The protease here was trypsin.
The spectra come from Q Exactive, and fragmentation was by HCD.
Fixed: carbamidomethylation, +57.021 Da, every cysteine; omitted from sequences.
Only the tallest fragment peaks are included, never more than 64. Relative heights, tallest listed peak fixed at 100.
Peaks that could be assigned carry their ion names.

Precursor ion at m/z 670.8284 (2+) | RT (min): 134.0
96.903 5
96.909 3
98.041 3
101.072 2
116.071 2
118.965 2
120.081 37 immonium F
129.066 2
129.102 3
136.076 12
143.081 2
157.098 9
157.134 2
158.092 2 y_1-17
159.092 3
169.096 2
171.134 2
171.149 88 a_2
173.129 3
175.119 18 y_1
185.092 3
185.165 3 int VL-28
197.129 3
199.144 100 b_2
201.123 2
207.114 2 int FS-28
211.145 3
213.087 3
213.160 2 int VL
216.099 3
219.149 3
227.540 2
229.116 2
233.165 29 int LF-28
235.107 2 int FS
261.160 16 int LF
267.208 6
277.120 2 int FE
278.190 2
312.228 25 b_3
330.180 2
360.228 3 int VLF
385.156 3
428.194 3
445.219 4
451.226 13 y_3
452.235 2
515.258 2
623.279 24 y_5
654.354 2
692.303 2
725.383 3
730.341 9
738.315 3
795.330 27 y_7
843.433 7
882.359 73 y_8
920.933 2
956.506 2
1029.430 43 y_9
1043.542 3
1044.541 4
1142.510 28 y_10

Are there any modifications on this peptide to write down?
Modifications to report: none.

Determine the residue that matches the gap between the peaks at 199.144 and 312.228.
For a gap of 113.084, the match is leucine or isoleucine (L/I), with residue mass 113.084.

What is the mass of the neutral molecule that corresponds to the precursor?
Mass (neutral) 1339.642 Da, computed as (m/z − 1.00728) × 2.

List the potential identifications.
VVLFSGDGDFER 99%

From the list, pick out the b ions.
b2 and b3.

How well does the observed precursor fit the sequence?
Expected m/z 670.8277; deviation +1.1 ppm.

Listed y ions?
y1, y3, y5, y7, y8, y9 and y10.